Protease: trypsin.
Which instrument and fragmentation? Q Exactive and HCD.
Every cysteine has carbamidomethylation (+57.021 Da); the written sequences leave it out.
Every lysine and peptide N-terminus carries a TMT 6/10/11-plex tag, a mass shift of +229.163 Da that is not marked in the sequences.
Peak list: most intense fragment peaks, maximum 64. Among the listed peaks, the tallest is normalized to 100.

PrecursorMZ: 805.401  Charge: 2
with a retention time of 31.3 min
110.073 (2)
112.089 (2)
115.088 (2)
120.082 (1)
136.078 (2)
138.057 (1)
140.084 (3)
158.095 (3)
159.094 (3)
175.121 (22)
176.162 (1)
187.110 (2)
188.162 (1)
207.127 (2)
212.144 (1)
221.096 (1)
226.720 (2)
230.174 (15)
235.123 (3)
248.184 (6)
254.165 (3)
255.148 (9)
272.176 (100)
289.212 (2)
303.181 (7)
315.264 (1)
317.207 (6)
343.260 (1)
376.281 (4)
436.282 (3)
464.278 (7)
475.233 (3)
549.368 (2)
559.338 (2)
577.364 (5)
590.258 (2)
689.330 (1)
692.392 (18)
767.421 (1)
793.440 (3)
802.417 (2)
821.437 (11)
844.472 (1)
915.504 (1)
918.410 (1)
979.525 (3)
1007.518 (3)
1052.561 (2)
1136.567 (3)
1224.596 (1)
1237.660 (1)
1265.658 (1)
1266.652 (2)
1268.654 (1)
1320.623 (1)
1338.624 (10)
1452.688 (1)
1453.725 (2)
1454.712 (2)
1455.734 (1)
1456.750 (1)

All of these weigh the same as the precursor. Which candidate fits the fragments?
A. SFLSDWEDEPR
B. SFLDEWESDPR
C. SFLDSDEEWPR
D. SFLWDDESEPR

B: SFLDEWESDPR. Counting the matched b and y ions gives 6 for A, 11 for B, 8 for C and 6 for D.

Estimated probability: 0.99
Annotated peaks: 112.089 -> imm(R-NH3), 120.082 -> imm(F), 158.095 -> y1-NH3+, 159.094 -> imm(W), 175.121 -> y1+, 230.174 -> cleaved tag, 254.165 -> y2-H2O+, 255.148 -> y2-NH3+, 272.176 -> y2+, 289.212 -> a1+, 317.207 -> b1+, 436.282 -> a2+, 464.278 -> b2+, 549.368 -> a3+, 577.364 -> b3+, 692.392 -> b4+, 793.440 -> a5+, 821.437 -> b5+, 918.410 -> y7+, 979.525 -> a6+, 1007.518 -> b6+, 1136.567 -> b7+, 1320.623 -> b9-H2O+, 1338.624 -> b9+